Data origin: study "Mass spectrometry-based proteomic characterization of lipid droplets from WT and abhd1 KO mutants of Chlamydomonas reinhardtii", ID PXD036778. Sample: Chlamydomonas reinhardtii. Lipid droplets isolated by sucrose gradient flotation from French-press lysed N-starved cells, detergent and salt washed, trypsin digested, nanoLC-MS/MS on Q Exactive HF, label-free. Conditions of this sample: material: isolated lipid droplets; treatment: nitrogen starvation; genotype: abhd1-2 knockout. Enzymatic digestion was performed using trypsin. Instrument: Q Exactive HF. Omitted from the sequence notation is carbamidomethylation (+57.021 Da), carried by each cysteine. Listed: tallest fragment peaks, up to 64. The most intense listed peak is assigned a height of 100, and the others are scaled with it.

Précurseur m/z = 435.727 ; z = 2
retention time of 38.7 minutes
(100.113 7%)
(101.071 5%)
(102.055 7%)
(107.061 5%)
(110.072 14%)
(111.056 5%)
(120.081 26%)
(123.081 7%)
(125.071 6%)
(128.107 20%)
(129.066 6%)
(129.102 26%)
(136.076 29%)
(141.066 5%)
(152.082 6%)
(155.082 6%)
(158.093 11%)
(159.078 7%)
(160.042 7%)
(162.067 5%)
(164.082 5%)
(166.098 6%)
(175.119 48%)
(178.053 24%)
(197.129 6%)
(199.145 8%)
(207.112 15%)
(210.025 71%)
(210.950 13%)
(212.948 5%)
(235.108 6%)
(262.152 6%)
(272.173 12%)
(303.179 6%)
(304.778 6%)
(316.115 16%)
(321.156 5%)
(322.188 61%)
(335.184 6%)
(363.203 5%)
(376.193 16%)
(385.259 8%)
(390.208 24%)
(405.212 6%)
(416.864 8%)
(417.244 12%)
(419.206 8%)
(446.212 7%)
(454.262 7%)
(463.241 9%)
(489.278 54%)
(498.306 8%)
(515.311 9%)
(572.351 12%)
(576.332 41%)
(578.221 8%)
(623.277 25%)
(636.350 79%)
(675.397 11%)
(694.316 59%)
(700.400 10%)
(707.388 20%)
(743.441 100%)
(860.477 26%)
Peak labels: 636.350 y5, 489.278 y4, 175.119 y1, 136.076 imm Y, 120.081 imm F, 390.208 y3, 707.388 y6, 207.112 a2, 158.093 y1-17, 463.241 b4-18, 235.108 b2, 303.179 y2, 405.212 int. AFVS, 101.071 imm Q
Peptide call: YAFVSQR, probability 0.99
Mods: none; Molecular formula: C40H59N11O11; Theoretical neutral mass: 869.4396 Da; Intensity explained: 31%; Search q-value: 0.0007; Protein's organism: Chlamydomonas reinhardtii; Observed mass: 869.439 Da